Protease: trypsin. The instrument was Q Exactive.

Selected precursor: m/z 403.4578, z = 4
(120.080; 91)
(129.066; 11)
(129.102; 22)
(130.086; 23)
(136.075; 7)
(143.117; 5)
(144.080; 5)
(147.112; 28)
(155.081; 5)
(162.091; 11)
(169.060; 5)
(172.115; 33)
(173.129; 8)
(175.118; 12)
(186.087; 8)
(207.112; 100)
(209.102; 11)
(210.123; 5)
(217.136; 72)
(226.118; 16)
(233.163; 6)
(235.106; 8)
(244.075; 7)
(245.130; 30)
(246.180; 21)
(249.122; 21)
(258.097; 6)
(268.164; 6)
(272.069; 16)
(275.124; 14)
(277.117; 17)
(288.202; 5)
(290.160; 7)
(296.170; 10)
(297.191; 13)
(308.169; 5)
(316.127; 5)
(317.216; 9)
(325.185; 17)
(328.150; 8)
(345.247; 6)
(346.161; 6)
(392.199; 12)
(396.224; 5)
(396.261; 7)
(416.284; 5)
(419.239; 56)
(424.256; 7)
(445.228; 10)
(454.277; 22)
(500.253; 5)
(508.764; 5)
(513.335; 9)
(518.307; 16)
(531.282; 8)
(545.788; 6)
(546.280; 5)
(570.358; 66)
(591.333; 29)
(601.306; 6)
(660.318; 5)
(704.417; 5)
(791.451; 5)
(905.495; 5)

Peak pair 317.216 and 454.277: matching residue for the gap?
Here the gap is 137.061, a match for histidine (H) with its residue mass of 137.059.

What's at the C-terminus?
It is lysine (K).

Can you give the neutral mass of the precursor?
M = (m/z − 1.00728) × 4 = 1609.802 Da.

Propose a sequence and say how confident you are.
MIFEGQNSIHHAVK, 99%

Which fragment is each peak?
imm(F) at 120.080, y1-H2O at 129.102, y1-NH3 at 130.086, y1 at 147.112, a2 at 217.136, b2 at 245.130, y2 at 246.180, y5²⁺ at 296.170, int. HAV at 308.169, y3 at 317.216, int. HHA at 346.161, b3 at 392.199, y7²⁺ at 396.224, int. HHAV at 445.228, y4 at 454.277, y9-NH3²⁺ at 508.764, y10²⁺ at 545.788, y5 at 591.333, y11-H2O²⁺ at 601.306, y6 at 704.417, y7 at 791.451, y8 at 905.495
Looks chimeric with: SFGPAVVK, 2+, precursor 402.73. Ions: b2 at 235.106, y3 at 345.247, y4 at 416.284, y5 at 513.335, y6 at 570.358